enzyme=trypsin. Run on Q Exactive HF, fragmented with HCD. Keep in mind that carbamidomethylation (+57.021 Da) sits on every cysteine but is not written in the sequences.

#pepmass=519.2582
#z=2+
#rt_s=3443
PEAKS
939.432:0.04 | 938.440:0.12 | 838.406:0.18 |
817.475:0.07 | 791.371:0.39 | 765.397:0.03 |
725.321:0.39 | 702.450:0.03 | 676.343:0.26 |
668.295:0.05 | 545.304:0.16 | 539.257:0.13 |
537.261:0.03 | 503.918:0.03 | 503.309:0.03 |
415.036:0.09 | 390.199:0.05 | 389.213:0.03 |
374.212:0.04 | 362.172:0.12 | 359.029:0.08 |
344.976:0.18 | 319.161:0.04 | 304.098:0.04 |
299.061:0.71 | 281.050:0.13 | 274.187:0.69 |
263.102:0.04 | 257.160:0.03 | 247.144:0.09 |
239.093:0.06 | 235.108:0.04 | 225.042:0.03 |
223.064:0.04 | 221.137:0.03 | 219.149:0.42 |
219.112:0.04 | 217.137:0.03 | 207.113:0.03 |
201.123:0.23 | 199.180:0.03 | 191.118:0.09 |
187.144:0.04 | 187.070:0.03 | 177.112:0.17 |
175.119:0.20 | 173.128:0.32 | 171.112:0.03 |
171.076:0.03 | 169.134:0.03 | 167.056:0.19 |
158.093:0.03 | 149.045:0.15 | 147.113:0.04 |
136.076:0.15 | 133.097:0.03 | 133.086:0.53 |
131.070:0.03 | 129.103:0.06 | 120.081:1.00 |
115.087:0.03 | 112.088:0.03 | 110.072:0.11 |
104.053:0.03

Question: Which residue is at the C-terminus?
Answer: Arginine, symbol R.

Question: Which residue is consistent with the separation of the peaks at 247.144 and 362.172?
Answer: The gap comes to 115.028. The residue that fits is aspartate (D), residue mass 115.027.

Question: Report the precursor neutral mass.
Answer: Result 1036.502 Da; calc: (m/z − 1.00728) × 2.

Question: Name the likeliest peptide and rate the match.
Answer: VFDMGVDVR
Confidence: very high, 99%

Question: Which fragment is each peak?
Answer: {"imm(M)": 104.053, "imm(R-NH3)": 112.088, "imm(F)": 120.081, "y1-NH3": 158.093, "y1": 175.119, "a2": 219.149, "int FD-CO": 235.108, "b2": 247.144, "y2-NH3": 257.160, "int FD": 263.102, "y2": 274.187, "int DMG": 304.098, "b3": 362.172, "y3": 389.213, "y5": 545.304, "y6": 676.343, "y7": 791.371, "y8": 938.440}

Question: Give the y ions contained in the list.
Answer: y1, y2, y3, y5, y6, y7 and y8.

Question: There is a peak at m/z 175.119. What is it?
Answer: m/z 175.119, ion y1, the last residue (R), charge 1+.